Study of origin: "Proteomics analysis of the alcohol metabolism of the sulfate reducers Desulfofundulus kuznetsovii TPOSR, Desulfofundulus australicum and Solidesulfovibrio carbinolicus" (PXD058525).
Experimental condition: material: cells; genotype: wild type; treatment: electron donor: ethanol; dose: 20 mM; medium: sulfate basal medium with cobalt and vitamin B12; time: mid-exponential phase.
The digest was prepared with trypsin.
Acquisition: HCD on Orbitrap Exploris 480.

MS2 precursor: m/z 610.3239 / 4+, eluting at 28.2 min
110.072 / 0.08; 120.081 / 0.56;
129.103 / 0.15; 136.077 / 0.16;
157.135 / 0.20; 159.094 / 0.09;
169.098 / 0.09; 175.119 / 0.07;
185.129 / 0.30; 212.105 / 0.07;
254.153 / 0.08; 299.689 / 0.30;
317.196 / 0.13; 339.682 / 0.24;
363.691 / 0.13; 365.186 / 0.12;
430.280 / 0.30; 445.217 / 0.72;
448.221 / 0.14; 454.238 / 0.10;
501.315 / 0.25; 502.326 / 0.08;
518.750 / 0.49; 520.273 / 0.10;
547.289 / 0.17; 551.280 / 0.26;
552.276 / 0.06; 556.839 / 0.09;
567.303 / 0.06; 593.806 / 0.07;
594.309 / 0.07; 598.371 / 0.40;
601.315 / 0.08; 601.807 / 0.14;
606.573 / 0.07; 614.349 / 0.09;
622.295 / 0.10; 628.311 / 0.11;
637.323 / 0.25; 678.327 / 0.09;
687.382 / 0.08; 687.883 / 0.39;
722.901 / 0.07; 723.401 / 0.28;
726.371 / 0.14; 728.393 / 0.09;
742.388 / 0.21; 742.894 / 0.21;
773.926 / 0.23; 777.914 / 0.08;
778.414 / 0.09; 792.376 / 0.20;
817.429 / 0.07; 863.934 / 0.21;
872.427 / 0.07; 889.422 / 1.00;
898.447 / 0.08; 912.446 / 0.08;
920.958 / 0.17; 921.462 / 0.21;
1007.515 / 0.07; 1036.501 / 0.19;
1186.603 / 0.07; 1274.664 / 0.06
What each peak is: y1 +R (175.119); y3 +AA (317.196); y4 +L (430.280); y5 +A (501.315); y6 +P (598.371); y6^2 (299.689); b9^2 (520.273); b10 +F (1186.603); b10^2 (593.806); b11^2 +S (637.323); b13^2 +PL (742.388); b14^2 +A (777.914); b16^2 +GD (863.934); b17^2 +N (920.958); b11-H2O^2 (628.311); b17-NH3^2 (912.446); imm(H) (110.072); imm(F) (120.081); b10^2 M+1 (594.309); b13^2 M+1 (742.894); b14^2 M+1 (778.414); b17^2 M+1 (921.462)
Possible sequences:
1. LLGREFGEHFSPLAGDNPALAAR (confident, 99%)
Mods: none
Precursor mass error: +6.7 ppm
Explained intensity: 35%
Cleavages seen: 11 of 22
From protein: histidine kinase (C3Y92_09655, A0A4P6HJT2)
Precursor neutral mass: 2437.266 Da
Residues whose order the peaks leave open: L1-H9, P12-L13, G15-D16
Probable co-eluting peptide: ALFPNMVGESR [z=2] - b2 (185.129); y4 (448.221); y5 (547.289); y6 (678.327); y7 (792.376); y8 (889.422)